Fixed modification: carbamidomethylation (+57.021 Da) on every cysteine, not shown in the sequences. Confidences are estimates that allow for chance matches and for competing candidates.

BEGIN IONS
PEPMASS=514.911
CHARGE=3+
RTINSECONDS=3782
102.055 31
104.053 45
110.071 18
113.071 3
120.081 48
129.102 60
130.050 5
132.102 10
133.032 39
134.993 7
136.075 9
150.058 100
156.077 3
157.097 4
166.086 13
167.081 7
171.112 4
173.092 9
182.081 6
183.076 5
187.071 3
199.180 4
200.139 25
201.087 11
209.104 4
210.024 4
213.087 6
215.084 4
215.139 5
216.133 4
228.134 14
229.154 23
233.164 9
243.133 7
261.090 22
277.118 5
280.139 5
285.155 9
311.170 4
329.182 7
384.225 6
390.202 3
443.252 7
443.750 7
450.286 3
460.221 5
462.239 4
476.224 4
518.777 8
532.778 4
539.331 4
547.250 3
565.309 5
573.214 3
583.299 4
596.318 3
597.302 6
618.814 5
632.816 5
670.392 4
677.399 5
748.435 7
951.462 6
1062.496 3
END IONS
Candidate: AKEMSKEFIEAEM (prob. 99%)
PTMs: none | Calculated monoisotopic mass: 1541.7106 Da | Share of listed intensity explained: 44% | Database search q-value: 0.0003 | Protein: NAD(P) transhydrogenase, mitochondrial (NNT, Q13423) | Location: 289-301 | Organism: Homo sapiens | Cleavage: one end was not made by the enzyme
Peak assignments: 102.055 (Imm-E), 104.053 (Imm-M), 120.081 (Imm-F), 150.058 (y1), 200.139 (b2), 261.090 (y2-H2O), 311.170 (b3-H2O), 329.182 (b3), 390.202 (internal-EFI), 460.221 (b4), 532.778 (b9++), 547.250 (b5), 597.302 (b10++), 632.816 (b11++), 951.462 (b8)

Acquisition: Sample: Homo sapiens. The sample: material: prefrontal cortex, sarkosyl-insoluble filament extract; clinical group: FTLD-TDP type C; extract: sarkosyl-insoluble, chymotrypsin digest; fraction: 1. Cleaved with chymotrypsin. Fragmentation by HCD; spectra measured on Q Exactive Plus.